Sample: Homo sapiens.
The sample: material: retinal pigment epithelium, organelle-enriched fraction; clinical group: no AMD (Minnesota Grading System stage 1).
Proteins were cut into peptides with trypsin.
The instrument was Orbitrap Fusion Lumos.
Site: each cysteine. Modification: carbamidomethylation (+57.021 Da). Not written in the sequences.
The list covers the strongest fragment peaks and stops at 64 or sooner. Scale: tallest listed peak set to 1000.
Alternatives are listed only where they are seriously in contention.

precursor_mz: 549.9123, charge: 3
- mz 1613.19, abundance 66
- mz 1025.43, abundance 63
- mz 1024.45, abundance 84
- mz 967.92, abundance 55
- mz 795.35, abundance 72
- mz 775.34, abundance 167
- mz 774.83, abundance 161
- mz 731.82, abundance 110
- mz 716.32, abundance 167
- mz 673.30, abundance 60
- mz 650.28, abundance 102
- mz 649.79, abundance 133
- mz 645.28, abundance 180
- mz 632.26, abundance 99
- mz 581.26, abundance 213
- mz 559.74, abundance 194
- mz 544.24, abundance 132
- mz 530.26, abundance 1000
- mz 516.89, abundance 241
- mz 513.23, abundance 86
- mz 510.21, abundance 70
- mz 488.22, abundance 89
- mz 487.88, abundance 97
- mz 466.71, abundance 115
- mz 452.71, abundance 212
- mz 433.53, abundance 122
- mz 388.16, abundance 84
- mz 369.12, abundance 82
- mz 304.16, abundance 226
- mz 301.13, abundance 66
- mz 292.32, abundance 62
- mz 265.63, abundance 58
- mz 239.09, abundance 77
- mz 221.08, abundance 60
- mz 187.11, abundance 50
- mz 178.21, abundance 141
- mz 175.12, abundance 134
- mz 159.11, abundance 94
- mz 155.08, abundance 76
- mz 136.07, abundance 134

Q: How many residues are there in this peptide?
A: Its length is 14 residues.

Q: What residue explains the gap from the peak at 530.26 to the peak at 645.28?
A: Here the gap is 115.02, a match for aspartate (D) with its residue mass of 115.03.

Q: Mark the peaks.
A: y1 +R at 175.12; y2 +E at 304.16; y4 +PE at 530.26; y4²⁺ at 265.63; y5 +D at 645.28; y6 +A at 716.32; y9 +GNH at 1024.45; y10²⁺ +H at 581.26; y11²⁺ +H at 649.79; y11³⁺ at 433.53; y12³⁺ +Y at 487.88; y13²⁺ +S at 774.83; y13³⁺ at 516.89; b2 +VS at 187.11; b7 at 795.35; b8²⁺ +H at 466.71; b10²⁺ +AD at 559.74; y4-NH3 at 513.23; a2 at 159.11; parent-NH3³⁺ at 544.24; YH internal at 301.13; imm(Y) at 136.07; y13²⁺ iso1 at 775.34

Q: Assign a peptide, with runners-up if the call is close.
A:
1. VSYHHGNHADPEER - confident, 99%